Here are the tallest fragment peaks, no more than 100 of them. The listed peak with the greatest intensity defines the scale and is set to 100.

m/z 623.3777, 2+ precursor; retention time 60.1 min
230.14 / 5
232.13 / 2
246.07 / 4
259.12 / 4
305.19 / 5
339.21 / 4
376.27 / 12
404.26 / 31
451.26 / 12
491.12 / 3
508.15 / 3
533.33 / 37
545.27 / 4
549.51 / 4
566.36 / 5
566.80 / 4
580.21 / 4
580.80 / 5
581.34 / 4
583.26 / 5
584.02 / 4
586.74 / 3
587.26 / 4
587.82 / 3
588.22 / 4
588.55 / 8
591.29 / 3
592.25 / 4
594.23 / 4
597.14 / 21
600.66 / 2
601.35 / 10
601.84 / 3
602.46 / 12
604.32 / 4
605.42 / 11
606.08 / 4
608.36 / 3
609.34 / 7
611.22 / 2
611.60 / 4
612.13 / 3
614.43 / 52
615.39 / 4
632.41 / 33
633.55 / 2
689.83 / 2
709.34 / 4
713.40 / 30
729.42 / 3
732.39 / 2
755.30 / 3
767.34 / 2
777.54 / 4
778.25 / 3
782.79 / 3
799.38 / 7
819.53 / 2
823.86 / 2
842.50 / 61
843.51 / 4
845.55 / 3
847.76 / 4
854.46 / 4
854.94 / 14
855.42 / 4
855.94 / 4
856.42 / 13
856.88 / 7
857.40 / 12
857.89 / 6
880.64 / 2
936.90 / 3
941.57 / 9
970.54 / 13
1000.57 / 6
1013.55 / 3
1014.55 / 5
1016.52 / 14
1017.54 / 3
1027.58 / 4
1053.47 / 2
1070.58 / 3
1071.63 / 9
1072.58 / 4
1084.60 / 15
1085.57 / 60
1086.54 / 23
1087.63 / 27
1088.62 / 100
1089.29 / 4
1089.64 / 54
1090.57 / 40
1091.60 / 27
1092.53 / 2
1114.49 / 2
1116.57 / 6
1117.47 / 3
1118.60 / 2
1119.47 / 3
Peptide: (+304.21)-VEVPLQTR - 0.99
PTMs: a TMTpro tag on the N-terminus; Matched intensity: 24%; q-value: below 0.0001; Organism: Streptomyces formicae; Precursor neutral mass: 1244.741 Da
Fragment ions:
* 376.27 = a(1)
* 404.26 = y(3) or b(1)
* 533.33 = b(2)
* 604.32 = a(3)
* 632.41 = b(3)
* 633.55 = b(3) 13C
* 713.40 = y(6)
* 729.42 = b(4)
* 842.50 = y(7)
* 843.51 = y(7) 13C
* 970.54 = b(6)
* 1071.63 = b(7)
* 1072.58 = b(7) 13C

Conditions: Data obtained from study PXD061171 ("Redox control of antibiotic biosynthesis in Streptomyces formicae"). Species: Streptomyces formicae. The sample: material: whole-cell biomass; medium: SFM agar; time: 5 days growth. The protease here was trypsin. MS instrument: Orbitrap Eclipse | fragmentation: CID. Fragments were measured at unit resolution, so match them within 0.5 m/z.